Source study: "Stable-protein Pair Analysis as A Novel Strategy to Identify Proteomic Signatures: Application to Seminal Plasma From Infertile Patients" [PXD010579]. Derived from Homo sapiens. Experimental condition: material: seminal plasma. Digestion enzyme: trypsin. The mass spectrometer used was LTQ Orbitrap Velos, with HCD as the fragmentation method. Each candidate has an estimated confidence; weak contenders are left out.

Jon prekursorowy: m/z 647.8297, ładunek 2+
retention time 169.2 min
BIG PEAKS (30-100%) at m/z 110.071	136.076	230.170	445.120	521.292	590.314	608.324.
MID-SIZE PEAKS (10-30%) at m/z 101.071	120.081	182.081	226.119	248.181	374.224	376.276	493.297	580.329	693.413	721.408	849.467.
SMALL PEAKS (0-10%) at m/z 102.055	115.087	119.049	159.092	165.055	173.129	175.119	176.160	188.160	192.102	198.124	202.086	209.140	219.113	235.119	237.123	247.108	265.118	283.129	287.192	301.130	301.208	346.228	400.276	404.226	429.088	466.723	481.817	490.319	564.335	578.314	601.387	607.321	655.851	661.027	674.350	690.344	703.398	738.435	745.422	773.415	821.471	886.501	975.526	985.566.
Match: (+229.16)-GSFSIQYTY, secure
Modifications: a TMT 6/10/11-plex tag on the N-terminus
Share of listed intensity explained: 57%
Bond coverage: 8 of 8
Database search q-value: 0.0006
Source protein: Semenogelin-1 (SEMG1, P04279)
Organism: Homo sapiens
Measured neutral mass: 1293.645 Da
Fragment ions: {"y(1)": 182.081, "y(2)": 283.129, "b(1)": 287.192, "b(2)": 374.224, "b(3)": 521.292, "b(4)": 608.324, "b(5)": 721.408, "b(6)": 849.467, "y(2)-H2O": 265.118, "b(4)-H2O": 590.314, "b(5)-H2O": 703.398, "a(2)": 346.228, "a(3)": 493.297, "a(4)": 580.329, "a(5)": 693.413, "a(6)": 821.471, "immonium Q": 101.071, "immonium F": 120.081, "immonium Y": 136.076, "cleaved tag": 230.170}